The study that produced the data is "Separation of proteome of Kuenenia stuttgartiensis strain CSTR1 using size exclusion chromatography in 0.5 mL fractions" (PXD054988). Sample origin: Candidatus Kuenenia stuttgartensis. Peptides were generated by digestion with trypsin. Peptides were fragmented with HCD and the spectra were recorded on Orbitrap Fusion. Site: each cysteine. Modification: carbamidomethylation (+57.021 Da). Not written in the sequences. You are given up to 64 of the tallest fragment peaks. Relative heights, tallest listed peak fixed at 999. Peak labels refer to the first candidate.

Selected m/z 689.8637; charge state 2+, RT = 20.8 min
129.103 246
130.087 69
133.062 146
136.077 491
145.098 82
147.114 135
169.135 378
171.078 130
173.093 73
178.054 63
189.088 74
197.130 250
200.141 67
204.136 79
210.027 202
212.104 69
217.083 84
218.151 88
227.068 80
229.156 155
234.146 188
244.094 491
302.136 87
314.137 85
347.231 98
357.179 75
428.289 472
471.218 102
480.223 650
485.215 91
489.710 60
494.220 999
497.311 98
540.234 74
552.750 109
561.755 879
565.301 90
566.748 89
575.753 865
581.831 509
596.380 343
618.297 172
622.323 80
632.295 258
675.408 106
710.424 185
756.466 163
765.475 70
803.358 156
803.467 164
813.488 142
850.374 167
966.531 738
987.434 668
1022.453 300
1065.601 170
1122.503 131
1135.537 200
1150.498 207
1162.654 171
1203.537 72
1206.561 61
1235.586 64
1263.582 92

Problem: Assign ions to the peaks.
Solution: 147.114 [y1]; 234.146 [y2]; 347.231 [y3]; 675.408 [y6]; 803.467 [y7]; 966.531 [y8]; 1065.601 [y9]; 1162.654 [y10]; 581.831 [y10++]; 217.083 [b2]; 314.137 [b3]; 129.103 [y1-H2O]; 130.087 [y1-NH3]; 189.088 [a2]; 136.077 [immonium Y]

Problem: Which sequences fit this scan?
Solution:
  TDPVYQNTIISK (99%)

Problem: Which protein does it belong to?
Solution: SSD domain-containing protein (kustb0226, Q1PUR2, Kuenenia stuttgartiensis), residues 138 to 149 (other genes whose proteins hold it: 2).

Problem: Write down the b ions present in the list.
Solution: b2 and b3.

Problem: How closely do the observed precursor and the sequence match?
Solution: Calculated m/z 689.8643 implies an error of -0.8 ppm.